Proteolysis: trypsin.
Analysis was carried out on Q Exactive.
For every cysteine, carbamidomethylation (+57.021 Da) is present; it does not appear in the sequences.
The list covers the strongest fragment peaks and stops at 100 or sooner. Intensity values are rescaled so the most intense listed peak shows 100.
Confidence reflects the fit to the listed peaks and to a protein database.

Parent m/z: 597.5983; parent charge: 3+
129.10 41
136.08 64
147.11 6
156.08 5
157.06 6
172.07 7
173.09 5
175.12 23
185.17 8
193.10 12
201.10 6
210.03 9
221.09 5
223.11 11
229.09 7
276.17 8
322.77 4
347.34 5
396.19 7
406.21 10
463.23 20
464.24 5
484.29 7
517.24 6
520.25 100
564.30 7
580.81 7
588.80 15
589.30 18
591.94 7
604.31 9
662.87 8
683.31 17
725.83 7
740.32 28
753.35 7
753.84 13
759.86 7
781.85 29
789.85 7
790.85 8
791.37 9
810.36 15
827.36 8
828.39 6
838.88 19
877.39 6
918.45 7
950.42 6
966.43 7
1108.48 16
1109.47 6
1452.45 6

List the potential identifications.
GGGGGGGRFSSSSGYGGGSSR (near certain)

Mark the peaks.
136.08: Y immonium; 172.07: b3; 175.12: y1; 193.10: int(GY-CO); 201.10: a4; 221.09: int(GY); 223.11: y5-H2O++; 229.09: b4; 406.21: y4; 463.23: y5; 520.25: y6; 683.31: y7; 740.32: y8; 753.35: y16++; 781.85: y17++; 810.36: y18++; 827.36: y9; 838.88: y19++; 877.39: b11; 1108.48: b14

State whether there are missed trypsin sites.
Count: 1. Location: after R8.